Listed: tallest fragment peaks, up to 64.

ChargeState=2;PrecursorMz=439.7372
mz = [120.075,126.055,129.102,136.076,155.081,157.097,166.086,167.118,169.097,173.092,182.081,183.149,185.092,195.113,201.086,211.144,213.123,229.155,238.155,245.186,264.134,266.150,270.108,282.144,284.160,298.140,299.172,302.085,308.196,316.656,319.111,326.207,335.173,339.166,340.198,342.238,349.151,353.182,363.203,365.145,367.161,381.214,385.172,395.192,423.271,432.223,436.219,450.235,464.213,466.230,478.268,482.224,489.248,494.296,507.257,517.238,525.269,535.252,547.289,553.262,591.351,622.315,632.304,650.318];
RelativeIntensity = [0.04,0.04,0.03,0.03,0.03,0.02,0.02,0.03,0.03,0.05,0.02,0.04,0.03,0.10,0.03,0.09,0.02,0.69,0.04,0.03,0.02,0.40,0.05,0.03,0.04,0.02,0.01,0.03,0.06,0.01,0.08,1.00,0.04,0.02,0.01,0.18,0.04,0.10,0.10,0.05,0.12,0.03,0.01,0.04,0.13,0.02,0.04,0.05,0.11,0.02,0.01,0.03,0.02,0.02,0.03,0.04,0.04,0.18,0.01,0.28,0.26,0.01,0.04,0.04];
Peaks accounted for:
157.097  internal SP-CO
167.118  internal PP-CO
169.097  internal PA
173.092  a2
185.092  internal SP
195.113  internal PP
201.086  b2
211.144  y2-H2O
229.155  y2
264.134  internal SPP-H2O
266.150  internal PPA
270.108  b3-H2O
282.144  internal SPP
308.196  y3-H2O
326.207  y3
353.182  internal ASPP
363.203  internal PPAP
367.161  b4-H2O
385.172  b4
464.213  b5-H2O
482.224  b5
494.296  y5
525.269  a6
535.252  b6-H2O
553.262  b6
591.351  y6
622.315  a7
632.304  b7-H2O
650.318  b7
Putative peptide: EASPPAPPL - firm, 99%
Modifications: none
Chemical formula: C40H63N9O13
Precursor error: +6.0 ppm
Bonds covered: 6 of 8
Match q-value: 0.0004

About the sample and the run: Sample species: Homo sapiens. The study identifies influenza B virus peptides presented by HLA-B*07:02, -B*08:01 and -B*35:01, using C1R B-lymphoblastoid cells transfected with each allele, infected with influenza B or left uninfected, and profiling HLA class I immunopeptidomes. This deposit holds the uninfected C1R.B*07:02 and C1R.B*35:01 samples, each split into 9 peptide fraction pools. Sample conditions: strain: C1R.B*35:01; material: B-lymphoblastoid cells; genotype: transfected with HLA-B*35:01; treatment: uninfected; extract: HLA class I peptides immunopurified with W6/32 antibody; fraction: pool 2. The peptides were measured without protease digestion. Acquisition was done on Q Exactive.